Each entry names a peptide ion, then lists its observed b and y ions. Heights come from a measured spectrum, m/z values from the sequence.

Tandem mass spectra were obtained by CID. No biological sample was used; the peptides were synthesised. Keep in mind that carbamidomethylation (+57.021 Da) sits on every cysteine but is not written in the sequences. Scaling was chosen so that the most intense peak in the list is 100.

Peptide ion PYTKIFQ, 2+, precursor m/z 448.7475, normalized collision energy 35
```text
636.372,100 (y5)
799.435,29 (y6)
261.123,23 (b2)
750.419,20 (b6)
147.076,14 (y1)
294.145,13 (y2)
362.171,11 (b3)
490.266,8 (b4)
535.324,8 (y4)
603.350,8 (b5)
375.713,3 (b6^2+)
407.229,3 (y3)
400.221,2 (y6^2+)
```

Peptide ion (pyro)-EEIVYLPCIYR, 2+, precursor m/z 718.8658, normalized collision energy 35
```text
708.350,100 (y5)
616.298,77 (b5)
821.434,47 (y6)
453.234,45 (b4)
984.497,36 (y7)
729.382,29 (b6)
354.166,9 (b3)
338.182,4 (y2)
542.286,4 (y8^2+)
1099.549,3 (b9)
598.828,2 (y9^2+)
986.465,2 (b8)
1083.566,2 (y8)
411.221,1 (y6^2+)
451.266,1 (y3)
611.297,1 (y4)
1262.613,1 (b10)
```

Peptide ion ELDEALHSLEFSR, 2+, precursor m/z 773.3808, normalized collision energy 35
```text
875.437,100 (y7)
738.378,76 (y6)
988.521,41 (y8)
808.384,27 (b7)
652.318,24 (y11^2+)
594.804,22 (y10^2+)
409.219,20 (y3)
651.346,20 (y5)
1059.558,20 (y9)
538.262,17 (y4)
1137.542,17 (b10)
708.859,12 (y12^2+)
558.241,10 (b5)
895.416,10 (b8)
671.325,7 (b6)
1008.500,7 (b9)
438.222,5 (y7^2+)
494.764,5 (y8^2+)
530.283,5 (y9^2+)
1188.601,5 (y10)
1303.628,5 (y11)
1284.611,2 (b11)
1371.643,2 (b12)
```

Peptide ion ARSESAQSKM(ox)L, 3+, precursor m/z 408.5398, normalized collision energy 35
```text
546.759,100 (b10^2+)
494.264,97 (y4)
365.678,94 (b7^2+)
301.648,79 (b6^2+)
311.665,70 (y5^2+)
622.323,51 (y5)
602.289,46 (b6)
279.137,29 (y2)
473.241,26 (b9^2+)
531.252,20 (b5)
390.700,16 (y7^2+)
347.184,13 (y6^2+)
444.220,11 (b4)
576.788,10 (y10^2+)
945.475,7 (b9)
132.102,6 (y1)
498.737,6 (y9^2+)
247.636,4 (y4^2+)
455.221,4 (y8^2+)
730.348,4 (b7)
228.146,3 (b2)
266.130,3 (b5^2+)
315.178,3 (b3)
```

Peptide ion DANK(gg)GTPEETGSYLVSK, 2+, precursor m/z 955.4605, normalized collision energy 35
```text
1209.600,100 (y11)
1367.669,31 (y13)
701.321,16 (b6)
805.407,14 (y14^2+)
854.462,14 (y8)
1310.647,11 (y12)
543.252,10 (b4)
862.429,10 (y15^2+)
684.338,9 (y13^2+)
753.414,8 (y7)
983.504,7 (y9)
1676.776,7 (b15)
897.947,5 (y16^2+)
446.297,4 (y4)
609.361,4 (y5)
927.417,4 (b8)
1056.459,4 (b9)
1577.708,4 (b14)
333.213,3 (y3)
600.274,3 (b5)
1157.507,3 (b10)
579.257,2 (b10^2+)
696.393,2 (y6)
1112.547,2 (y10)
1464.624,2 (b13)
1301.560,1 (b12)
1763.808,1 (b16)
```

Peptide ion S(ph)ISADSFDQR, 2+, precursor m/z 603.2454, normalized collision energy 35
```text
554.186,100 (b5)
925.401,7 (y8)
767.332,5 (y6)
652.305,4 (y5)
303.178,3 (y2)
281.090,2 (b2)
418.204,2 (y3)
565.273,2 (y4)
838.369,2 (y7)
368.122,1 (b3)
```

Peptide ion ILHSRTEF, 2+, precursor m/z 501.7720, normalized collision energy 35
```text
388.688,100 (y6^2+)
639.310,20 (y5)
419.233,19 (b7^2+)
776.369,19 (y6)
445.230,14 (y7^2+)
364.234,8 (b3)
227.175,3 (b2)
552.278,2 (y4)
837.458,2 (b7)
451.266,1 (b4)
607.367,1 (b5)
```

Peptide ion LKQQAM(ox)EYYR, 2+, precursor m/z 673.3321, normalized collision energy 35
```text
1104.478,100 (y8)
976.419,50 (y7)
616.790,47 (y9^2+)
848.361,42 (y6)
777.324,26 (y5)
630.288,23 (y4)
501.246,22 (y3)
242.186,20 (b2)
370.245,20 (b3)
338.182,13 (y2)
552.743,13 (y8^2+)
845.419,8 (b7)
1171.545,8 (b9)
569.341,6 (b5)
1008.482,6 (b8)
424.684,4 (y6^2+)
716.376,4 (b6)
498.303,3 (b4)
285.174,2 (b5^2+)
586.276,1 (b9^2+)
```

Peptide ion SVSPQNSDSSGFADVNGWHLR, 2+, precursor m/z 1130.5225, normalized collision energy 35
```text
993.956,100 (y18^2+)
1037.472,67 (y19^2+)
881.474,41 (y7)
1445.692,27 (y13)
1087.006,22 (y20^2+)
1271.628,21 (y11)
782.406,20 (y6)
1067.538,20 (y9)
945.430,18 (y17^2+)
996.501,16 (y8)
1560.719,13 (y14)
668.363,12 (y5)
1358.660,11 (y12)
1379.571,10 (b14)
902.385,9 (b9)
1647.751,8 (y15)
815.353,7 (b8)
1214.607,7 (y10)
425.262,5 (y3)
611.341,5 (y4)
1264.544,5 (b13)
1761.794,5 (y16)
986.925,4 (b19^2+)
1043.467,4 (b20^2+)
1046.438,4 (b11)
1193.507,4 (b12)
1972.842,4 (b19)
723.350,3 (y13^2+)
780.863,3 (y14^2+)
989.417,3 (b10)
1478.639,3 (b15)
636.318,2 (y11^2+)
679.834,2 (y12^2+)
700.326,2 (b7)
824.379,2 (y15^2+)
1592.682,2 (b16)
1649.704,2 (b17)
1835.783,2 (b18)
499.251,1 (b5)
613.294,1 (b6)
```

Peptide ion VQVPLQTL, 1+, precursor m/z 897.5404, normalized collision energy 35
```text
571.345,100 (y5)
665.398,20 (b6)
670.413,19 (y6)
766.446,18 (b7)
537.340,4 (b5)
361.208,2 (y3)
```

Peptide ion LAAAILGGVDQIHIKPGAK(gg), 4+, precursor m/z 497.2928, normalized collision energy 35
```text
478.600,100 (y13^3+)
717.397,54 (y13^2+)
516.295,53 (y14^3+)
553.990,29 (y15^3+)
440.287,21 (b5)
601.348,20 (y17^3+)
553.371,18 (b6)
459.593,17 (y12^3+)
688.886,15 (y12^2+)
773.939,15 (y14^2+)
610.392,11 (b7)
625.027,9 (y18^3+)
327.203,8 (b4)
660.375,8 (y11^2+)
577.669,7 (y16^3+)
185.128,6 (b2)
256.166,6 (b3)
486.267,5 (y4)
369.221,4 (y9^3+)
261.156,3 (y1)
407.563,3 (y10^3+)
489.298,3 (y8^2+)
667.414,2 (b8)
830.481,2 (y15^2+)
614.362,1 (y5)
630.359,1 (b13^2+)
```